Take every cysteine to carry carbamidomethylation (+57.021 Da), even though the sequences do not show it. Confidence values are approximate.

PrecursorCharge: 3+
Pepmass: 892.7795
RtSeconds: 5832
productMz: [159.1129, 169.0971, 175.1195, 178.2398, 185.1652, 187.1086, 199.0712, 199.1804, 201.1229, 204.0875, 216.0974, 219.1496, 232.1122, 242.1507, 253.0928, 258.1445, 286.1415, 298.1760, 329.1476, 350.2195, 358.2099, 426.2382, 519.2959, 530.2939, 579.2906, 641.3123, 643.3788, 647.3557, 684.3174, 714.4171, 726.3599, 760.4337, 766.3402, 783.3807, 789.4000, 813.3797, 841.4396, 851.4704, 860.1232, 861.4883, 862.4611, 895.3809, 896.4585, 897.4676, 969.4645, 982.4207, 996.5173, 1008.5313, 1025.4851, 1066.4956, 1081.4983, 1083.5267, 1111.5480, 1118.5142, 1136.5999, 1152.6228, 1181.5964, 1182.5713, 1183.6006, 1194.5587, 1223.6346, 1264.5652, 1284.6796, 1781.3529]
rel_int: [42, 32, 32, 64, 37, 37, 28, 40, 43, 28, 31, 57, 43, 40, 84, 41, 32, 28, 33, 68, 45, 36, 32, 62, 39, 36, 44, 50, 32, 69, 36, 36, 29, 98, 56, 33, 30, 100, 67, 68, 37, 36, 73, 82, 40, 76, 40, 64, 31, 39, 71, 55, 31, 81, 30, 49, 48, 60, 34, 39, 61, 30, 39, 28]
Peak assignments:
m/z 519.2959: y4
m/z 647.3557: y5 +Q
m/z 760.4337: y6 +L
m/z 861.4883: y7 +T
m/z 1136.5999: y9 +QF
m/z 1223.6346: y10 +S
m/z 187.1086: b2 +SV
m/z 982.4207: b8
m/z 1081.4983: b9 +V
m/z 1194.5587: b10 +L
m/z 789.4000: y13-H2O²⁺
m/z 169.0971: b2-H2O
m/z 159.1129: a2
Call: SVMDKEYEVLCVSQFTLQCVLK
Match confidence: 0.90
Modifications: only the fixed ones
Precursor error: +5.9 ppm
Matched intensity: 21%
Cleavages seen: 10 of 21
Protein: D-aminoacyl-tRNA deacylase 1 (Dtd1, Q9DD18)
Protein's organism: Mus musculus
Residues the ladder does not order: S1-V2, M3-E8, C11-V12, Q14-F15, C19-K22

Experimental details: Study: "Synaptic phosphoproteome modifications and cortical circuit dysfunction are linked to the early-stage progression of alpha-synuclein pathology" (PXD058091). The analysed material came from Mus musculus. Sample conditions: strain: C57; material: sensorimotor cortex homogenate; treatment: monomeric alpha-synuclein (control); time: 3 months post-injection; extract: phosphopeptide enrichment (PolyMAC). The proteins had been digested by trypsin. Acquired on Orbitrap Fusion Lumos with HCD.